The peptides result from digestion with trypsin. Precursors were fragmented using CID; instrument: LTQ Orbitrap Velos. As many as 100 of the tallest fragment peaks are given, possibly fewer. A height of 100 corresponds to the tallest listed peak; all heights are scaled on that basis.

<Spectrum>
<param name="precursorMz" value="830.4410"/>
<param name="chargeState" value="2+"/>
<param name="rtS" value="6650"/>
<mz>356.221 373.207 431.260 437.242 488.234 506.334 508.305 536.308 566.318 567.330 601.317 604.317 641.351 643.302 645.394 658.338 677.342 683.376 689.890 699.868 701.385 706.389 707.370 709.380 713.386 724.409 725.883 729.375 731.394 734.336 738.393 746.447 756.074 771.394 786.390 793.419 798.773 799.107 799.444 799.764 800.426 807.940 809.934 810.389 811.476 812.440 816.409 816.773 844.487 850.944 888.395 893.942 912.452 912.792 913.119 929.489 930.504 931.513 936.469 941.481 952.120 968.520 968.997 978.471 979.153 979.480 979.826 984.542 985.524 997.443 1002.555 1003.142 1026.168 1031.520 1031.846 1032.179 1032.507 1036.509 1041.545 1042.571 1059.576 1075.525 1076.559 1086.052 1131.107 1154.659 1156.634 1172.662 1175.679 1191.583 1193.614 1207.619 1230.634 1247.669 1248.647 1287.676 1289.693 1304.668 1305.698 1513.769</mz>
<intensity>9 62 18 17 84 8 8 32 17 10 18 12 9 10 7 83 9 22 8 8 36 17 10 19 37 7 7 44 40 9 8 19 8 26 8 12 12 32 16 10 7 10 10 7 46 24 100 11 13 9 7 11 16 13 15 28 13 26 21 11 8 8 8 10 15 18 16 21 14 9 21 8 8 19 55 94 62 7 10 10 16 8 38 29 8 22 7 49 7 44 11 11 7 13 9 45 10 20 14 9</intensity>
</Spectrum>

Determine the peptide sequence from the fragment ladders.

Neutral precursor mass: 1658.867 Da, from m/z 830.4410 at charge 2+.

y series, read from the C-terminus, beginning at water plus a proton (19.018):
y? 373.207: +354.189 = a gap, left open
y? 488.234: +115.027 = D
y? 601.317: +113.083 = L/I
y? 658.338: +57.021 = G
y? 729.375: +71.037 = A
y? 816.409: +87.034 = S
y? 929.489: +113.080 = L/I
y? 1076.559: +147.070 = F
y? 1191.583: +115.024 = D
y? 1304.668: +113.085 = L/I
Mass difference, last y ion to MH+: 355.21 = a gap, left open

b ladder (N-terminus first), start = proton (1.007):
b? 356.221: +355.214 = a gap, left open
b? 731.394: +375.173 = a gap, left open
b? 844.487: +113.093 = L/I
b? 931.513: +87.026 = S
b? 1002.555: +71.042 = A
b? 1059.576: +57.021 = G
b? 1172.662: +113.086 = L/I
b? 1287.676: +115.014 = D
b? 1513.769: +226.093 = maybe E + P; order not shown
From: last b ion; to: whole peptide (MH+ - H2O); difference: 128.10 = K

Together the steps give [355.214 Da]LDFLSAGLD[226.093 Da]K, with each open stretch written as its mass. Leu and Ile weigh the same, so both are written L.

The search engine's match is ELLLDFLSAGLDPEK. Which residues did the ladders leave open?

- ELL: calculated 355.211, observed 355.214
- PE: calculated 226.095, observed 226.093
The peptide's calculated mass is 1658.877 Da.

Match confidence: 0.99
Fragment assignments: 816.41 [y8], 488.23 [y4], 658.34 [y6], 373.21 [y3], 1172.66 [b11], 1287.68 [b12], 729.38 [y7], 1191.58 [y11], 731.39 [b6], 1076.56 [y10], 713.39 [b6-H2O], 929.49 [y9], 931.51 [b8], 1002.56 [b9], 984.54 [b9-H2O], 1304.67 [y12], 709.38 [y13 2+], 601.32 [y5], 566.32 [b5-H2O], 1059.58 [b10], 912.45 [y9-NH3], 844.49 [b7], 1041.55 [b10-H2O], 1513.77 [b14], 356.22 [b3]